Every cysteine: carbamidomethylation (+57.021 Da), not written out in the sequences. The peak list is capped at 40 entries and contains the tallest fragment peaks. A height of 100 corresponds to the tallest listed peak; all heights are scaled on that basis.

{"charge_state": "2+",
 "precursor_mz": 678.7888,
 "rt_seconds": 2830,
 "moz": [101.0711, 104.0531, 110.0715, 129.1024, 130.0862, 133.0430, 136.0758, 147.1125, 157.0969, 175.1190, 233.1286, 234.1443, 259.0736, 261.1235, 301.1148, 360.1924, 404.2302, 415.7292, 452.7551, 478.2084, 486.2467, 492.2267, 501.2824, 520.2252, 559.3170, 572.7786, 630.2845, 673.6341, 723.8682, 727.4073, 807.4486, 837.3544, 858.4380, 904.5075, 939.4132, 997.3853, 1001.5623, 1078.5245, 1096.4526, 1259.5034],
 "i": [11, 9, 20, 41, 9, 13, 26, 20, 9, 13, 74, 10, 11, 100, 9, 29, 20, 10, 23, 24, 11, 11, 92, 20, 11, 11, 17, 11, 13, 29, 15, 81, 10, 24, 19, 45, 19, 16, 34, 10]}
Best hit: PYVCPFDGCNK - confident
Modified residues: only the fixed ones | Theoretical neutral mass: 1355.5638 Da | Protein: Transcriptional repressor protein YY1 (YY1, P25490) | Measured neutral mass: 1355.563 Da
Assignments: 129.1024 y1-H2O+, 130.0862 y1-NH3+, 133.0430 Imm-C(cam), 136.0758 Imm-Y, 147.1125 y1+, 233.1286 a2+, 261.1235 b2+, 360.1924 b3+, 478.2084 y4+, 492.2267 a4+, 520.2252 b4+, 837.3544 y7+, 997.3853 y8+, 1096.4526 y9+, 1259.5034 y10+

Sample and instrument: In terms of species, the sample is from Homo sapiens. Conditions of this sample: strain: U2OS; treatment: untreated; time: 0 h; extract: His10-SUMO-2 conjugate purification (denaturing). Protein cleavage by trypsin. Fragmentation was done with HCD.